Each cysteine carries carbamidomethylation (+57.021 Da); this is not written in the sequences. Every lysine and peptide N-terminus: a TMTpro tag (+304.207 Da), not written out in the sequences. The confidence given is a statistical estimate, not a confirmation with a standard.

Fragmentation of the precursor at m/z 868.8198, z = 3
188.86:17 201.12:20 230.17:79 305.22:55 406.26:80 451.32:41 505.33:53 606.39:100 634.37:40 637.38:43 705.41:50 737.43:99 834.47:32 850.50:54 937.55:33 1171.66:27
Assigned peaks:
451.32 y1
637.38 y3
834.47 y9^2
406.26 b1
505.33 b2
606.39 b3
737.43 b4
850.50 b5
937.55 b6
201.12 internal VT
305.22 intact tag
Candidates, best first:
  TVTMISPEDEQKGEK: secure, 99%
Calculated mass: 2603.4298 Da; Matched intensity: 74%; Bond coverage: 8 of 14; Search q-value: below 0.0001

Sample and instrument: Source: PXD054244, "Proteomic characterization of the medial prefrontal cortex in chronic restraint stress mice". The sample comes from Mus musculus. Sample details: material: medial prefrontal cortex. The digestion used trypsin. Measured on Orbitrap Fusion Lumos.